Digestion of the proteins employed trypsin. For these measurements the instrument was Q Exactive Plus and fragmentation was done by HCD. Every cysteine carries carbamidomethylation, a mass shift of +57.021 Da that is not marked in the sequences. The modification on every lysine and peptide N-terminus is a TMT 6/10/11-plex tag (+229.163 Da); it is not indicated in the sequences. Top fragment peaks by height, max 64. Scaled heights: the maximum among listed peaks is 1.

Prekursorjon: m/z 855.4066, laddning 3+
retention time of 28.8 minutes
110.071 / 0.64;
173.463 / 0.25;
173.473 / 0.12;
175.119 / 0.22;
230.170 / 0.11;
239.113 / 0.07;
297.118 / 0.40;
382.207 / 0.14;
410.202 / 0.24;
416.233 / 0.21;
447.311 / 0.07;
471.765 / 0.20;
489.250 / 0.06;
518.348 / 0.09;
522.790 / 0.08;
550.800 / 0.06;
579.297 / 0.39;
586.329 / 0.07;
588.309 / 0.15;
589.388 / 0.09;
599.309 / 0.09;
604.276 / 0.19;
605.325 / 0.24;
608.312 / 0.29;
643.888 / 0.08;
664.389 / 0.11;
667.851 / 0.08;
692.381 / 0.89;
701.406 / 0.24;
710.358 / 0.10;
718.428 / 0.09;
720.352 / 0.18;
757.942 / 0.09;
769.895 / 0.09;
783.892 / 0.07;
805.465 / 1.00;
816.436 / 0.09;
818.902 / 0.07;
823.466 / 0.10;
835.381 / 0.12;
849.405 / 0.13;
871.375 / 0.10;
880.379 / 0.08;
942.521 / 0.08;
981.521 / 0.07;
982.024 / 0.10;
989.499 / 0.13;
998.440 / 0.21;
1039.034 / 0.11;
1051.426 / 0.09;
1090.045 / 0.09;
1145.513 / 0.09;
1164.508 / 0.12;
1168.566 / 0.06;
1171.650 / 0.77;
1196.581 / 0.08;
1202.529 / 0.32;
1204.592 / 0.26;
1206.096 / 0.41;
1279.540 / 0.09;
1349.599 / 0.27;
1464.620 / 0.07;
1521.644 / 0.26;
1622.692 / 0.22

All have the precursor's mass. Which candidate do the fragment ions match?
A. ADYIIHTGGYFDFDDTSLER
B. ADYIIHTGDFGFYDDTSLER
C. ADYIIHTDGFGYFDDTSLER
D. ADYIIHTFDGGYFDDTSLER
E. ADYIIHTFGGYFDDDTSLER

B, ADYIIHTGDFGFYDDTSLER.

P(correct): 0.99
Fragment annotation:
- imm(H), 110.071
- y1, 175.119
- intact tag, 230.170
- int HT, 239.113
- b2, 416.233
- b6 2+, 471.765
- b8 2+, 550.800
- b3, 579.297
- b9-H2O 2+, 599.309
- y5, 605.325
- b9 2+, 608.312
- a4, 664.389
- b4, 692.381
- b11 2+, 710.358
- y6, 720.352
- b12 2+, 783.892
- b5, 805.465
- y7, 835.381
- precursor-H2O 3+, 849.405
- y15-H2O 2+, 871.375
- y15 2+, 880.379
- b6, 942.521
- y8, 998.440
- y9, 1145.513
- y10, 1202.529
- y11, 1349.599
- y12, 1464.620
- y13, 1521.644
- y14, 1622.692
Apparently also in the isolation window: GSDDLVIKDIMCGDEAAAAR, 3+, precursor 855.78. Ions: b3 489.250, y6 588.309, b4 604.276, y10 1051.426, y11 1164.508, y12 1279.540